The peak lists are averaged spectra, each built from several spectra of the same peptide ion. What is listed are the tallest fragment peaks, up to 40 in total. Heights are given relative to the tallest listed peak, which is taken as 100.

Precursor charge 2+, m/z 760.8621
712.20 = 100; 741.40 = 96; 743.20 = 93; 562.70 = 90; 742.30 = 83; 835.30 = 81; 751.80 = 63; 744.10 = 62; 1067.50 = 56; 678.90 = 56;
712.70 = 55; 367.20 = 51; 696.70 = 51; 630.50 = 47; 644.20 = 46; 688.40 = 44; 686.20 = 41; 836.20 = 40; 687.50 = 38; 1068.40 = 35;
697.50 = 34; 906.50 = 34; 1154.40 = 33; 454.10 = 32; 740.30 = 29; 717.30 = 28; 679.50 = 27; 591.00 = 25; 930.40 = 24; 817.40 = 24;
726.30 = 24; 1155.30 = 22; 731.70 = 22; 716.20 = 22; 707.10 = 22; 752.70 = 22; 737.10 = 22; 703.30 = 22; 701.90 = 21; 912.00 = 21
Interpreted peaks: [(367.20, "b4"), (454.10, "y4"), (591.00, "y5"), (686.20, "b7"), (703.30, "y13-H2O 2+"), (712.20, "y13 2+"), (751.80, "prec-H2O 2+"), (817.40, "y7-H2O"), (835.30, "y7"), (836.20, "y7 isotope"), (906.50, "y8"), (930.40, "b9"), (1067.50, "b10"), (1068.40, "b10 isotope"), (1154.40, "y10"), (1155.30, "y10 isotope")]
Proposed sequence: PPGDTFAPFHGYSK [99%]
Matched intensity: 39% | Bonds covered: 6 of 13 | Organism: Rattus norvegicus

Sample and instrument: The sample under study is from Rattus norvegicus. MS2 fragmentation method: CID. Expect fragment mass errors of up to 0.5 m/z.